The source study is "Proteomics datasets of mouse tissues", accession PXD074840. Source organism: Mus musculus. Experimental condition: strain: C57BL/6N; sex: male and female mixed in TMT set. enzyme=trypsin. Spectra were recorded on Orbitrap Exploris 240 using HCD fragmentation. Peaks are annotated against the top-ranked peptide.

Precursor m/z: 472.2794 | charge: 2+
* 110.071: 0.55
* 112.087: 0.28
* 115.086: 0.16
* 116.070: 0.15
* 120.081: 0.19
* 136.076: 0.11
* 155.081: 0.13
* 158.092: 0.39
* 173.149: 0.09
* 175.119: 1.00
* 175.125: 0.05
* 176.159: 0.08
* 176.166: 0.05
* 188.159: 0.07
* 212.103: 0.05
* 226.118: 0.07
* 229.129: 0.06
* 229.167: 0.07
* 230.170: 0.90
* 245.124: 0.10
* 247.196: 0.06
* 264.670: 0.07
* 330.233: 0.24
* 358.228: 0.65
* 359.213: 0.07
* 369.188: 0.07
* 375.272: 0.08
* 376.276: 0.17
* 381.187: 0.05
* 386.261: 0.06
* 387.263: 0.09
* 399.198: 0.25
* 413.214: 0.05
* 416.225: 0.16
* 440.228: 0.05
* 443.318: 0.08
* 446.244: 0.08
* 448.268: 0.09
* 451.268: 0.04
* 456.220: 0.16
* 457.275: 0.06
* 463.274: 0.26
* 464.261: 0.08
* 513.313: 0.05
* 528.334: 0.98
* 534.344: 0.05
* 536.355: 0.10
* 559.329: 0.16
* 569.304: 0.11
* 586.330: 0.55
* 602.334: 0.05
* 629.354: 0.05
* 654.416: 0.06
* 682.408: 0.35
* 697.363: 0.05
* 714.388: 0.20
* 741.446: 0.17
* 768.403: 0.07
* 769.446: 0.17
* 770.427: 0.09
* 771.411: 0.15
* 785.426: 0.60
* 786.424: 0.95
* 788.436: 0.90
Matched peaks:
175.119	y1
528.334	b3
230.170	cleaved tag
358.228	b1
586.330	y6
158.092	y1-NH3
682.408	b5
112.087	immonium R-NH3
463.274	precursor-H2O^2
399.198	y4-NH3
330.233	a1
769.446	b6
741.446	a6
416.225	y4
456.220	y5-NH3
155.081	internal GP
569.304	y6-NH3
245.124	y2-NH3
443.318	a2
654.416	a5
212.103	internal GPG
First choice: [+229.1629]-QLGPGSR
Confidence in the match: 75%
Other possibilities: none found